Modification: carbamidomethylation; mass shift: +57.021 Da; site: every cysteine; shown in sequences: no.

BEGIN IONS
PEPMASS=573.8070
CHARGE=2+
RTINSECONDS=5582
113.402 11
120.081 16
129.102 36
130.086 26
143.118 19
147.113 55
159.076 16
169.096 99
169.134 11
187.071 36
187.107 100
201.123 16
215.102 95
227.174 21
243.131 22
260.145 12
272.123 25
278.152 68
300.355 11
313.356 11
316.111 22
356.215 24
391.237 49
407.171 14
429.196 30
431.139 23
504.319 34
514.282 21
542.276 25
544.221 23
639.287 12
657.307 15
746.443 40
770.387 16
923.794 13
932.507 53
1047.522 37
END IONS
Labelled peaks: 129.102 y_1-18, 130.086 y_1-17, 147.113 y_1, 159.076 int GE-28, 187.071 int GE, 187.107 a_2, 215.102 b_2, 227.174 int LL, 243.131 int EL, 272.123 b_3, 278.152 y_2, 316.111 int GEE, 356.215 int ELL, 391.237 y_3, 429.196 int GEEL, 431.139 int DGEE, 504.319 y_4, 746.443 y_6, 932.507 y_8
Proposed peptide: VDGEELLIMK
Confidence: 99%
Runners-up: -
Monoisotopic mass: 1145.6002 Da; Precursor error: -0.7 ppm; Share of listed intensity explained: 67%; Backbone bonds with an ion: 7 of 9; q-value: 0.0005; Order taken from the database: V1-D2, E5-L6

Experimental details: Digestion: trypsin. Instrument = Q Exactive; fragmentation = HCD.